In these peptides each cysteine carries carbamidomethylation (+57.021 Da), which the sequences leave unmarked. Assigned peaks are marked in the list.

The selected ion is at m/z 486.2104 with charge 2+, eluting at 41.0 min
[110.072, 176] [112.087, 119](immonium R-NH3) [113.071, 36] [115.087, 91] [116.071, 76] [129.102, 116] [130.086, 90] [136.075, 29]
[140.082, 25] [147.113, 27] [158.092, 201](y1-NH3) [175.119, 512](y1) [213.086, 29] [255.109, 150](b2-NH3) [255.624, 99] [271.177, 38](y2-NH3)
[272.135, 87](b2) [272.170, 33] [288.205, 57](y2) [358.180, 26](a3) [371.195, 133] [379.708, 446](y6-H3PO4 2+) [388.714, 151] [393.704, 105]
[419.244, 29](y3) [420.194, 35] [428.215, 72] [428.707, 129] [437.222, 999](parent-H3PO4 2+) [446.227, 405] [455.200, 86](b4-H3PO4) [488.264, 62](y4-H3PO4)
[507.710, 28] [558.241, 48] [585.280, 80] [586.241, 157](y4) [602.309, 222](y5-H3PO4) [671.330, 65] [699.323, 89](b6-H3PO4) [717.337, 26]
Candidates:
1. DRNS(ph)MLR: 0.99
From protein: Solute carrier family 12 member 6 (SLC12A6, Q9UHW9); Residues: 1020-1026; Measured neutral mass: 970.406 Da

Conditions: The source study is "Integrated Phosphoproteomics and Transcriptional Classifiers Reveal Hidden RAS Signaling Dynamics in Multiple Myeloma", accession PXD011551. The biological material was derived from Homo sapiens. The protease here was trypsin. For these measurements the instrument was Q Exactive Plus and fragmentation was done by HCD.